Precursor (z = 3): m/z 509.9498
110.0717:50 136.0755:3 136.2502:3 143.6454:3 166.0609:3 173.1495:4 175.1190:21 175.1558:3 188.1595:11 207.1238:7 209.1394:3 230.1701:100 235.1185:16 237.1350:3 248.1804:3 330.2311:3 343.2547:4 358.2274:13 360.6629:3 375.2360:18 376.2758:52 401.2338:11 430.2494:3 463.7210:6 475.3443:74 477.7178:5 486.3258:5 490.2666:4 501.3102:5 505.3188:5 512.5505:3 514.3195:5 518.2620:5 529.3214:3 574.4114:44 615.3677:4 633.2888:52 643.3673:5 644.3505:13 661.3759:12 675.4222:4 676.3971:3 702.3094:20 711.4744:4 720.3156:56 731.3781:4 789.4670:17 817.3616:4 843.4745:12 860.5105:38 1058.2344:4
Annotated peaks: 376.28 is y1 +K[TMT6plex] | 475.34 is y2 +V | 574.41 is y3 +V | 711.47 is y4 +H | 358.23 is b1 +[TMT6plex]-Q | 518.26 is b2 +C[Carbamidomethyl] | 633.29 is b3 +D | 720.32 is b4 +S | 817.36 is b5 +P | 477.72 is b6++ +H | 702.31 is b4-H2O | 330.23 is a1 | 490.27 is a2 | 207.12 is int PH-CO | 209.14 is int HV-CO | 235.12 is int PH | 237.14 is int HV | 110.07 is immonium H | 230.17 is whole tag
Interpretation: [TMT6plex]-QC[Carbamidomethyl]DSPHVVK[TMT6plex] - 0.99
Modifications: a TMT 6/10/11-plex tag on the N-terminus, carbamidomethylation on C2 and a TMT 6/10/11-plex tag on K9 | Mass error: -0.3 ppm | Share of listed intensity explained: 68% | Bonds covered: 8 of 8 | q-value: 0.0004 | Protein: Serine/threonine-protein kinase 4 (STK4, Q13043) | Location: 79-87 | Species: Homo sapiens | Observed mass: 1526.828 Da

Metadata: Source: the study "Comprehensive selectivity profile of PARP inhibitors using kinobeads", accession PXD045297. The sample is from Homo sapiens. Protease for the digest: trypsin.